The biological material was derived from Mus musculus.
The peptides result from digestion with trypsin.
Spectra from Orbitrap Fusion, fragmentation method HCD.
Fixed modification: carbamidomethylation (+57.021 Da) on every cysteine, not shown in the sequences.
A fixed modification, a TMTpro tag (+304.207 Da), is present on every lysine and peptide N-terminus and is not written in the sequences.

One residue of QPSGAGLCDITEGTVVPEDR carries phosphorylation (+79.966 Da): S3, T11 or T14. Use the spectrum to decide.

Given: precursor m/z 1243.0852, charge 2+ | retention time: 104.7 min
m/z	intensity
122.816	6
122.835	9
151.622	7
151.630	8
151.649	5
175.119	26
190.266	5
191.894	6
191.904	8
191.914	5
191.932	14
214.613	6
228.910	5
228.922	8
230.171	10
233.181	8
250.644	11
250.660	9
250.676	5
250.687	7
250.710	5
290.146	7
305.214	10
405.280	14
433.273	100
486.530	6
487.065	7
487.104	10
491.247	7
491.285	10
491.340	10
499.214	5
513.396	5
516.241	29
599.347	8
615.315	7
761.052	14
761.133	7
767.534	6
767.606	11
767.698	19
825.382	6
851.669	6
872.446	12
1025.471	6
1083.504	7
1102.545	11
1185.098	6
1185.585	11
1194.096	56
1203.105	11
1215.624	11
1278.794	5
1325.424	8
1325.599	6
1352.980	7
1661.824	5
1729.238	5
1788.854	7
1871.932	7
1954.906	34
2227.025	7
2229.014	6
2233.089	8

It is on S3, making the peptide QPS[+79.9663]GAGLCDITEGTVVPEDR. Fits S3, not T11: y10 at 1102.545, y11 at 1215.624 and y17 at 1788.854. There is a fit between y8 at 872.446, y10 at 1102.545 and y11 at 1215.624 and S3, and none between y8 at 872.446, y10 at 1102.545 and y11 at 1215.624 and T14.

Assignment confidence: 99%
Interpreted peaks:
y1 175.119
y2 290.146
y4 516.241
y5 615.315
y8 872.446
y10 1102.545
y11 1215.624
y17 1788.854
b1 433.273
b5 825.382
y4-NH3 499.214
y19-H3PO4 1954.906
b3-H3PO4 599.347
a1 405.280
precursor-H3PO4++ 1194.096
cleaved tag 305.214